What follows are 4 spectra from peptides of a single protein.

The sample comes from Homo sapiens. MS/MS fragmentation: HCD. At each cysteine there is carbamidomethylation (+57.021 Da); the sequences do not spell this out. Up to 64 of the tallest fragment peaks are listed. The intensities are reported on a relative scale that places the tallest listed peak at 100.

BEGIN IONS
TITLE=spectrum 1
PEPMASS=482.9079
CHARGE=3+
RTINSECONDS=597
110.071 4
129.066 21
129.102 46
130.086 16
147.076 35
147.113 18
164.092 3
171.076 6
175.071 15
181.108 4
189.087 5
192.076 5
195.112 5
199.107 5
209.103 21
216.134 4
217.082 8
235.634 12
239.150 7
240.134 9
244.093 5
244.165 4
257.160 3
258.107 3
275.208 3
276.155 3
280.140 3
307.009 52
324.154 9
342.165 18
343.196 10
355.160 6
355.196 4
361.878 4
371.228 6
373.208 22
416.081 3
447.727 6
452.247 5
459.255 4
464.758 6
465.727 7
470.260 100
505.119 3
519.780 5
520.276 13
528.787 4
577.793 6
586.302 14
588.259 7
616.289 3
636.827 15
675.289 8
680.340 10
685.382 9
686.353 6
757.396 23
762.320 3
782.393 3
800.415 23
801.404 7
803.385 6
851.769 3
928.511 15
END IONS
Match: SSTDQKDSKPPEK
Assignment confidence: 99%
Ion assignments:
ion	m/z
y1-H2O	129.10
y1-NH3	130.09
a2	147.08
y1	147.11
ST-H2O internal	171.08
b2	175.07
ST internal	189.09
PP internal	195.11
SK internal	216.13
TD internal	217.08
y4++	235.63
DQ internal	244.09
QK internal	257.16
b3-H2O	258.11
y2	276.16
b6++	324.15
y6++	343.20
y3-H2O	355.20
y3	373.21
y4-H2O	452.25
KDSK internal	459.26
y8++	464.76
y4	470.26
y9-H2O++	519.78
y9-NH3++	520.28
y9++	528.79
y10-NH3++	577.79
y10++	586.30
y11++	636.83
y12++	680.34
y6	685.38
b7	762.32
y7	800.42
y8	928.51

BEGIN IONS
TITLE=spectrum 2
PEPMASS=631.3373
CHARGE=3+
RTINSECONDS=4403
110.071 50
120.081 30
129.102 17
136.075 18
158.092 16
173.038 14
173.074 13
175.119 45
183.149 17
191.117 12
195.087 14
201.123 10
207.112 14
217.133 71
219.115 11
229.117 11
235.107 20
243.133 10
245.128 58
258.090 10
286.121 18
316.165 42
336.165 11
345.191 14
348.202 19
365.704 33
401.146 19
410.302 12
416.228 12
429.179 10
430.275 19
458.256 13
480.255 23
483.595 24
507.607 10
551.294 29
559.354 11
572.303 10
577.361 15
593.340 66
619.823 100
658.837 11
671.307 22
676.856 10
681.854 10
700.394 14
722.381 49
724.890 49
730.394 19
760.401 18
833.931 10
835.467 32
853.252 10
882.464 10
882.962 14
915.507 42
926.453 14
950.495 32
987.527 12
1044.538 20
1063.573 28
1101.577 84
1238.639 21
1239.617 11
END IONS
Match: GAPFAPLHGGGSLHYALAR
Assignment confidence: 99%
Ion assignments:
ion	m/z
immonium H	110.07
immonium F	120.08
immonium Y	136.08
y1-NH3	158.09
y1	175.12
HG internal	195.09
SL internal	201.12
YA-CO internal	207.11
PF-CO internal	217.13
YA internal	235.11
PF internal	245.13
APF internal	316.17
PLH internal	348.20
y6++	365.70
y4	430.28
y11++	551.29
y5	593.34
y12++	619.82
y14++	724.89
y6	730.39
y15++	760.40
y16++	833.93
y17++	882.46
y17++ M+1	882.96
y9	987.53
y10	1044.54
y11	1101.58
y12	1238.64

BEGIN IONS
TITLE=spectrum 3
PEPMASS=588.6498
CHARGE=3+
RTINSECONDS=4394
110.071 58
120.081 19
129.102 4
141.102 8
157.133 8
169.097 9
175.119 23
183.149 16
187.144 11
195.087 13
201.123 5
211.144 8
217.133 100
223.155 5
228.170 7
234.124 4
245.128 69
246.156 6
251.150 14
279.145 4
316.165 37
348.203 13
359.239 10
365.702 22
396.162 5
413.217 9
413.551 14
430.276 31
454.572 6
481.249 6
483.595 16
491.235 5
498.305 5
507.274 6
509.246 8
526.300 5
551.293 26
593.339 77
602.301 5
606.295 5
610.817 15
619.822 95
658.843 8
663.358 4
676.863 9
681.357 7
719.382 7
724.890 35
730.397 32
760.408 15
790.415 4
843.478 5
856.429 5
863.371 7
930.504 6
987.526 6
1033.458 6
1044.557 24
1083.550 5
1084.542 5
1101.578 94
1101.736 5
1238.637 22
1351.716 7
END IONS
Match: PFAPLHGGGSLHYALAR
Assignment confidence: 99%
Ion assignments:
ion	m/z
immonium H	110.07
immonium F	120.08
AP-CO internal	141.10
AP internal	169.10
y1	175.12
PL-CO internal	183.15
HG internal	195.09
SL internal	201.12
PL internal	211.14
a2	217.13
LH-CO internal	223.16
b2	245.13
y2	246.16
LH internal	251.15
b3	316.17
PLH internal	348.20
y3	359.24
y6++	365.70
b4	413.22
y4	430.28
y14+++	483.60
a5	498.31
y15+++	507.27
b5	526.30
y11++	551.29
y5	593.34
y12-H2O++	610.82
y12++	619.82
b6	663.36
y14++	724.89
y6	730.40
y15++	760.41
y7	843.48
y9	987.53
y10	1044.56
y11-NH3	1084.54
y11	1101.58
y12	1238.64
y13	1351.72

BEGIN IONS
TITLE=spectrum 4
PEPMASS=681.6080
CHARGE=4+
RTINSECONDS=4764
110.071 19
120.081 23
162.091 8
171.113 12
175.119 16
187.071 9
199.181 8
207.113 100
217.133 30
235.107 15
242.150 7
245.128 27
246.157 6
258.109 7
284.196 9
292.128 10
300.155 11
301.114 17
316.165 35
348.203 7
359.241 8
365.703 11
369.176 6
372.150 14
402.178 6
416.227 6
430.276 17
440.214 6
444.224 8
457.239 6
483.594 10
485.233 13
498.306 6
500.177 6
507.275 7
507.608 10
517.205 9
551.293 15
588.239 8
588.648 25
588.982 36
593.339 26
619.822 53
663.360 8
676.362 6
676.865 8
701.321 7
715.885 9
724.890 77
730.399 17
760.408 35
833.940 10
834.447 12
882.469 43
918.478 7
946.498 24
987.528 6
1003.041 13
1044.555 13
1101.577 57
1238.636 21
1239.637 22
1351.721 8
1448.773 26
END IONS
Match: SFGGADALLGAPFAPLHGGGSLHYALAR
Assignment confidence: 99%
Ion assignments:
ion	m/z
immonium H	110.07
immonium F	120.08
LG internal	171.11
y1	175.12
AD internal	187.07
a2	207.11
PF-CO internal	217.13
b2	235.11
LGA internal	242.15
PF internal	245.13
y2	246.16
ADA internal	258.11
LLG internal	284.20
b3	292.13
DAL internal	300.16
GGAD internal	301.11
APF internal	316.17
PLH internal	348.20
y3	359.24
y6++	365.70
b5-H2O	402.18
y4	430.28
y14+++	483.59
y15+++	507.28
y15+++ M+1	507.61
b6-H2O	517.21
y11++	551.29
b7-H2O	588.24
y17+++	588.65
y17+++ M+1	588.98
y5	593.34
y12++	619.82
PFAPLH internal	663.36
y13++	676.36
y13++ M+1	676.87
b8-H2O	701.32
y14-H2O++	715.89
y14++	724.89
y6	730.40
y15++	760.41
y16++	833.94
y16++ M+1	834.45
y17++	882.47
y19++	946.50
y9	987.53
y20++	1003.04
y10	1044.56
y11	1101.58
y12	1238.64
b26++	1239.64
y13	1351.72
y14	1448.77

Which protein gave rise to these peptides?
Neurofilament heavy polypeptide (NEFH, P12036).

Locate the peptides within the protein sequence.
SFGGADALLGAPFAPLHGGGSLHYALAR (3-30), GAPFAPLHGGGSLHYALAR (12-30), PFAPLHGGGSLHYALAR (14-30), SSTDQKDSKPPEK (998-1010).

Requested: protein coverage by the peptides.
In residues: 41 of 1020, or 4%.